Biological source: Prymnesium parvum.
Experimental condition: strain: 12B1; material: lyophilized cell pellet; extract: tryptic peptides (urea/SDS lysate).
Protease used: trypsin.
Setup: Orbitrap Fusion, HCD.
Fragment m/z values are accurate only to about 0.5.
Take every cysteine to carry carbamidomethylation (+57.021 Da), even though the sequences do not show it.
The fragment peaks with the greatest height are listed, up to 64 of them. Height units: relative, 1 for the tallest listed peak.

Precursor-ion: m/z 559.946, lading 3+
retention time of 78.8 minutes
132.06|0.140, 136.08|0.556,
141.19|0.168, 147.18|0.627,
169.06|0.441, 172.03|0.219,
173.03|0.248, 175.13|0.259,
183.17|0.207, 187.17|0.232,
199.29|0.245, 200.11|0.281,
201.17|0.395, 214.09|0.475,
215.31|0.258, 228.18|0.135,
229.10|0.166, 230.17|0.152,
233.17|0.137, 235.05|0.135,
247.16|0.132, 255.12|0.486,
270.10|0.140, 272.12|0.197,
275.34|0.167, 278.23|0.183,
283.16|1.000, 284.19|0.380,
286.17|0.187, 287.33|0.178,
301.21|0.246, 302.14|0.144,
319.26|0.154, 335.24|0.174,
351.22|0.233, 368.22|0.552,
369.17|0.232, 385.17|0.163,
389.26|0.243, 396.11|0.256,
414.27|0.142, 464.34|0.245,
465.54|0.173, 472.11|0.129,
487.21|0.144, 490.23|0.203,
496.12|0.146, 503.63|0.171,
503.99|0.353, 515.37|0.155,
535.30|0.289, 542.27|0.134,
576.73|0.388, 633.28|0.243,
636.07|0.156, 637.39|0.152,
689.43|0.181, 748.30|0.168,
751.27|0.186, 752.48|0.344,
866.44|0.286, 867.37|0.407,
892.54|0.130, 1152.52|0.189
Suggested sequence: EGNLLGDLDDTPYKK (almost certain)
Modifications: none | Elemental formula: C73H116N18O27 | Calculated mass: 1676.8257 Da | Explained intensity: 34% | Bonds covered: 10 of 14 | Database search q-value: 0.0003 | Source protein: VPS10 domain-containing protein (AB1Y20_009167, A0AB34K329)
Annotated peaks: 147.18 -> y1; 275.34 -> y2; 535.30 -> y4; 751.27 -> y6; 866.44 -> y7; 490.23 -> y8(2+); 576.73 -> y10(2+); 633.28 -> y11(2+); 689.43 -> y12(2+); 187.17 -> b2; 301.21 -> b3; 414.27 -> b4; 464.34 -> b9(2+); 169.06 -> b2-18; 283.16 -> b3-18; 136.08 -> Imm-Y